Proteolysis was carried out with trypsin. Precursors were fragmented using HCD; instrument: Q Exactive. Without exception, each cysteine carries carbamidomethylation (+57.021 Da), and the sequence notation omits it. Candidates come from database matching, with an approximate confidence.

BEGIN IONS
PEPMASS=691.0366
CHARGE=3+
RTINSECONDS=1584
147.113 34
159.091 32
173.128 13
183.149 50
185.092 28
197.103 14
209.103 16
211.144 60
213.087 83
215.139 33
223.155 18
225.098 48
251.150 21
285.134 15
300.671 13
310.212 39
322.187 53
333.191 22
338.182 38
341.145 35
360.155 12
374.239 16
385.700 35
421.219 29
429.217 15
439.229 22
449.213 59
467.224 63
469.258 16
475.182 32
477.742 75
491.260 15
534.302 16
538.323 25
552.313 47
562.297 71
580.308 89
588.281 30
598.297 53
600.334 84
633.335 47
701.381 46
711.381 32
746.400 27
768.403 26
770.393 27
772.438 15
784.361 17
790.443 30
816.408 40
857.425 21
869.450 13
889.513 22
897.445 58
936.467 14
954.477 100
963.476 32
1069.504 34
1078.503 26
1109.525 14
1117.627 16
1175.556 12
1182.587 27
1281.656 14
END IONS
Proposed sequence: ELSHLPIVLDPSHAAGTWK - 0.99
Modified residues: none
Chemical formula: C95H147N25O27
Calculated mass: 2070.0898 Da
Matched intensity: 66%
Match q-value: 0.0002
Precursor neutral mass: 2070.088 Da
Fragment ions:
147.113 → y1
159.091 → imm. W
183.149 → internal-LP-CO
185.092 → internal-PS
197.103 → internal-SH-CO
209.103 → internal-HA
211.144 → internal-LP
213.087 → internal-DP
215.139 → a2
223.155 → internal-HL-CO
225.098 → internal-SH
251.150 → internal-HL
310.212 → internal-PIV
333.191 → y2
338.182 → internal-LSH
385.700 → y7++
429.217 → y8++
439.229 → a4
449.213 → b4-H2O
467.224 → b4
477.742 → y9++
491.260 → y4
538.323 → internal-PIVLD
552.313 → a5
562.297 → y5
580.308 → b5
633.335 → y6
746.400 → y14++
770.393 → y7
772.438 → b7-H2O
790.443 → b7
857.425 → y8
889.513 → b8
936.467 → y9-H2O
954.477 → y9
1069.504 → y10
1117.627 → b10
1182.587 → y11
1281.656 → y12
Likely also present: IAHFEIGEPDFDTPENIK, charge 3, m/z 691.34; its peaks: b3 322.187, y3 374.239, b4 469.258, b5 598.297, y5 600.334, y6 701.381, b6 711.381, b7 768.403, y7 816.408, b8 897.445, y8 963.476, y9 1078.503, b10 1109.525, y10 1175.556